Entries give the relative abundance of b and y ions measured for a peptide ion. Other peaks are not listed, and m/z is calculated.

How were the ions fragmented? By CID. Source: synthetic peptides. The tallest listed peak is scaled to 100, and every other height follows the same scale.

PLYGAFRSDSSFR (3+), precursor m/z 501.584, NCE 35
175.119, 1 (y1+)
211.144, 6 (b2+)
306.143, 1 (y5++)
322.187, 1 (y2+)
374.207, 2 (b3+)
403.221, 1 (b7++)
409.219, 1 (y3+)
427.709, 1 (y7++)
431.229, 1 (b4+)
446.737, 1 (b8++)
496.251, 3 (y4+)
501.244, 1 (y8++)
536.762, 2 (y9++)
565.273, 14 (y10++)
591.283, 1 (b11++)
611.278, 1 (y5+)
646.805, 100 (y11++)
698.310, 1 (y6+)
703.347, 18 (y12++)
805.436, 1 (b7+)
892.468, 1 (b8+)
1094.526, 1 (b10+)
1181.559, 1 (b11+)

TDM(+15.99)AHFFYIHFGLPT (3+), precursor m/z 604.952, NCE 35
217.082, 5 (b2+)
217.118, 5 (y2+)
330.202, 1 (y3+)
336.179, 1 (y6++)
360.145, 1 (b6++)
364.117, 1 (b3+)
387.224, 1 (y4+)
433.679, 1 (b7++)
435.154, 1 (b4+)
474.253, 1 (y8++)
515.210, 1 (b8++)
534.292, 1 (y5+)
571.752, 2 (b9++)
572.213, 2 (b5+)
621.321, 1 (y10++)
640.282, 3 (b10++)
671.351, 1 (y6+)
689.851, 1 (y11++)
713.816, 2 (b11++)
719.282, 1 (b6+)
725.369, 1 (y12++)
742.327, 5 (b12++)
798.869, 100 (b13++)
798.887, 100 (y13++)
847.395, 1 (b14++)
856.401, 1 (y14++)
866.350, 1 (b7+)
947.499, 1 (y8+)
1029.413, 1 (b8+)
1094.567, 1 (y9+)
1142.498, 1 (b9+)
1241.635, 1 (y10+)
1279.556, 1 (b10+)

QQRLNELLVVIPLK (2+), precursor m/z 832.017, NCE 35
257.124, 1 (b2+)
260.197, 3 (y2+)
357.250, 56 (y3+)
391.281, 2 (y7++)
413.226, 3 (b3+)
441.743, 5 (b7++)
447.823, 2 (y8++)
470.334, 14 (y4+)
498.285, 18 (b8++)
512.344, 1 (y9++)
526.310, 10 (b4+)
547.819, 24 (b9++)
569.366, 11 (y10++)
569.402, 11 (y5+)
597.354, 7 (b10++)
625.908, 16 (y11++)
640.353, 5 (b5+)
653.896, 3 (b11++)
668.471, 8 (y6+)
702.422, 8 (b12++)
769.395, 35 (b6+)
781.555, 10 (y7+)
882.479, 8 (b7+)
894.639, 9 (y8+)
995.563, 14 (b8+)
1023.681, 4 (y9+)
1094.632, 17 (b9+)
1137.724, 1 (y10+)
1193.700, 28 (b10+)
1250.808, 3 (y11+)
1306.784, 100 (b11+)
1403.837, 1 (b12+)
1406.909, 1 (y12+)
1516.921, 6 (b13+)
1534.968, 2 (y13+)

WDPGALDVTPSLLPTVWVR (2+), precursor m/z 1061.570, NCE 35
399.166, 1 (b3+)
456.188, 1 (b4+)
460.267, 4 (y3+)
527.225, 2 (b5+)
559.335, 1 (y4+)
634.872, 1 (y11++)
640.309, 5 (b6+)
660.383, 1 (y5+)
684.406, 1 (y12++)
755.336, 2 (b7+)
757.436, 23 (y6+)
798.461, 1 (y14++)
854.404, 17 (b8+)
870.520, 8 (y7+)
911.017, 100 (y17++)
955.452, 22 (b9+)
968.531, 1 (y18++)
983.604, 1 (y8+)
1052.505, 2 (b10+)
1070.636, 1 (y9+)
1139.537, 1 (b11+)
1167.688, 42 (y10+)
1252.621, 3 (b12+)
1268.736, 26 (y11+)
1365.705, 10 (b13+)
1367.805, 8 (y12+)
1462.758, 1 (b14+)
1482.832, 9 (y13+)
1563.805, 1 (b15+)
1595.916, 4 (y14+)
1662.874, 3 (b16+)
1666.953, 1 (y15+)
1723.974, 1 (y16+)
1821.027, 1 (y17+)
1848.953, 1 (b17+)
1948.021, 1 (b18+)

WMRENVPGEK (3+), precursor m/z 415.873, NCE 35
147.113, 3 (y1+)
167.092, 1 (y3++)
215.618, 30 (y4++)
237.618, 1 (b3++)
265.153, 1 (y5++)
276.155, 1 (y2+)
302.139, 5 (b4++)
318.127, 3 (b2+)
322.174, 1 (y6++)
333.177, 6 (y3+)
359.160, 8 (b5++)
408.695, 25 (b6++)
430.230, 100 (y4+)
457.221, 2 (b7++)
464.746, 24 (y8++)
474.228, 3 (b3+)
485.732, 1 (b8++)
529.298, 2 (y5+)
530.266, 71 (y9++)
550.253, 6 (b9++)
603.271, 21 (b4+)
643.341, 1 (y6+)
717.314, 6 (b5+)
772.384, 1 (y7+)
816.382, 9 (b6+)
913.435, 1 (b7+)

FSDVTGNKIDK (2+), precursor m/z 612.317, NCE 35
235.108, 5 (b2+)
262.140, 10 (y2+)
309.184, 1 (y5++)
337.695, 1 (y6++)
350.135, 33 (b3+)
375.224, 7 (y3+)
388.219, 5 (y7++)
425.209, 1 (b8++)
437.753, 15 (y8++)
449.203, 7 (b4+)
481.751, 1 (b9++)
495.267, 47 (y9++)
503.319, 5 (y4+)
538.783, 24 (y10++)
539.264, 17 (b10++)
550.251, 5 (b5+)
607.272, 1 (b6+)
617.362, 3 (y5+)
674.383, 50 (y6+)
721.315, 2 (b7+)
775.431, 100 (y7+)
849.410, 4 (b8+)
874.499, 23 (y8+)
962.494, 18 (b9+)
989.526, 21 (y9+)
1076.558, 5 (y10+)
1077.521, 28 (b10+)

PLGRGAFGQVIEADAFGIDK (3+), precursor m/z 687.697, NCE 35
211.144, 1 (b2+)
212.637, 1 (b4++)
262.140, 7 (y2+)
268.166, 1 (b3+)
290.160, 1 (y5++)
350.200, 2 (b7++)
375.224, 2 (y3+)
378.711, 1 (b8++)
383.193, 1 (y7++)
418.711, 1 (y8++)
424.267, 3 (b4+)
432.245, 14 (y4+)
442.741, 36 (b9++)
481.288, 1 (b5+)
492.275, 100 (b10++)
539.774, 10 (y10++)
548.817, 32 (b11++)
552.325, 4 (b6+)
579.314, 15 (y5+)
589.309, 4 (y11++)
613.338, 30 (b12++)
648.857, 28 (b13++)
650.351, 13 (y6+)
653.338, 1 (y12++)
681.849, 1 (y13++)
699.394, 5 (b7+)
706.370, 15 (b14++)
741.889, 12 (b15++)
756.415, 3 (b8+)
765.378, 25 (y7+)
790.901, 1 (y15++)
815.423, 9 (b16++)
819.412, 1 (y16++)
836.415, 42 (y8+)
843.934, 7 (b17++)
884.474, 16 (b9+)
897.463, 1 (y17++)
900.476, 13 (b18++)
957.989, 2 (b19++)
965.457, 66 (y9+)
982.515, 1 (y19++)
983.542, 23 (b10+)
1078.542, 40 (y10+)
1096.626, 4 (b11+)
1177.610, 6 (y11+)
1296.706, 1 (b13+)
1305.668, 1 (y12+)
1362.690, 1 (y13+)
1411.733, 1 (b14+)
1509.758, 1 (y14+)
1686.860, 1 (b17+)

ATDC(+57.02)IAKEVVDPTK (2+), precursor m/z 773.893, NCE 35
248.160, 3 (y2+)
288.119, 1 (b3+)
345.213, 68 (y3+)
445.208, 1 (b8++)
448.150, 3 (b4+)
458.261, 1 (y8++)
460.240, 14 (y4+)
493.779, 1 (y9++)
544.276, 2 (b10++)
550.322, 1 (y10++)
559.309, 8 (y5+)
561.234, 6 (b5+)
601.790, 2 (b11++)
630.337, 31 (y11++)
632.271, 7 (b6+)
650.316, 1 (b12++)
658.377, 21 (y6+)
687.850, 16 (y12++)
700.840, 5 (b13++)
738.374, 9 (y13++)
760.366, 3 (b7+)
787.420, 14 (y7+)
889.408, 13 (b8+)
915.515, 25 (y8+)
986.552, 38 (y9+)
988.477, 15 (b9+)
1087.545, 19 (b10+)
1099.636, 9 (y10+)
1202.572, 100 (b11+)
1259.666, 2 (y11+)
1299.625, 1 (b12+)
1374.693, 2 (y12+)
1400.673, 5 (b13+)

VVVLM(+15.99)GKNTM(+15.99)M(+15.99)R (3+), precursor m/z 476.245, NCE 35
175.119, 1 (y1+)
199.144, 11 (b2+)
235.099, 1 (y3++)
285.622, 1 (y4++)
298.213, 2 (b3+)
322.154, 1 (y2+)
342.644, 1 (y5++)
372.228, 1 (b7++)
406.691, 1 (y6++)
411.297, 1 (b4+)
429.249, 1 (b8++)
435.202, 2 (y7++)
469.190, 1 (y3+)
508.720, 3 (y8++)
553.291, 1 (b10++)
558.332, 3 (b5+)
565.262, 13 (y9++)
570.237, 1 (y4+)
614.796, 100 (y10++)
615.353, 100 (b6+)
626.809, 1 (b11++)
664.330, 5 (y11++)
684.280, 1 (y5+)
743.448, 1 (b7+)
857.491, 1 (b8+)
869.397, 1 (y7+)
1016.432, 1 (y8+)

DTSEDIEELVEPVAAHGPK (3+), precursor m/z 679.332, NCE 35
217.082, 7 (b2+)
244.166, 1 (y2+)
255.145, 1 (y5++)
301.187, 1 (y3+)
304.114, 1 (b3+)
340.198, 1 (y7++)
388.724, 4 (y8++)
433.157, 2 (b4+)
438.246, 1 (y4+)
453.246, 3 (y9++)
502.780, 2 (y10++)
509.283, 2 (y5+)
548.183, 5 (b5+)
559.322, 4 (y11++)
580.320, 3 (y6+)
623.843, 6 (y12++)
661.268, 33 (b6+)
679.389, 1 (y7+)
688.364, 12 (y13++)
744.906, 12 (y14++)
776.441, 12 (y8+)
790.310, 2 (b7+)
802.420, 32 (y15++)
866.941, 22 (y16++)
868.405, 11 (b16++)
896.915, 5 (b17++)
905.484, 8 (y9+)
910.457, 100 (y17++)
919.353, 3 (b8+)
945.442, 3 (b18++)
960.981, 1 (y18++)
1004.552, 1 (y10+)
1032.437, 1 (b9+)
1117.636, 1 (y11+)
1131.505, 2 (b10+)
1246.679, 1 (y12+)

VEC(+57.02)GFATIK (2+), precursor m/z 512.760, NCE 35
147.113, 1 (y1+)
229.118, 25 (b2+)
260.197, 2 (y2+)
290.179, 1 (y5++)
361.245, 5 (y3+)
389.149, 13 (b3+)
398.705, 17 (y7++)
432.282, 6 (y4+)
446.170, 1 (b4+)
463.226, 7 (y8++)
579.350, 3 (y5+)
593.239, 2 (b5+)
636.372, 26 (y6+)
664.276, 2 (b6+)
765.324, 1 (b7+)
796.402, 100 (y7+)
878.408, 2 (b8+)
925.445, 4 (y8+)

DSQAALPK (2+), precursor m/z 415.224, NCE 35
147.113, 4 (y1+)
203.066, 19 (b2+)
244.166, 100 (y2+)
250.166, 1 (y5++)
314.195, 37 (y6++)
331.125, 9 (b3+)
357.250, 63 (y3+)
402.162, 26 (b4+)
428.287, 38 (y4+)
473.199, 32 (b5+)
499.324, 86 (y5+)
586.283, 65 (b6+)
627.382, 51 (y6+)
683.336, 4 (b7+)
714.414, 1 (y7+)

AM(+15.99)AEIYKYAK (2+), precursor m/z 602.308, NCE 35
218.150, 9 (y2+)
219.080, 18 (b2+)
290.117, 12 (b3+)
336.689, 1 (y5++)
381.213, 28 (y3+)
393.231, 3 (y6++)
412.205, 1 (b7++)
419.159, 18 (b4+)
457.753, 3 (y7++)
493.271, 35 (y8++)
493.736, 35 (b8++)
509.308, 14 (y4+)
529.255, 1 (b9++)
532.244, 10 (b5+)
566.789, 33 (y9++)
672.372, 55 (y5+)
695.307, 11 (b6+)
785.456, 44 (y6+)
823.402, 3 (b7+)
914.498, 35 (y7+)
985.535, 100 (y8+)
986.465, 54 (b8+)
1057.502, 27 (b9+)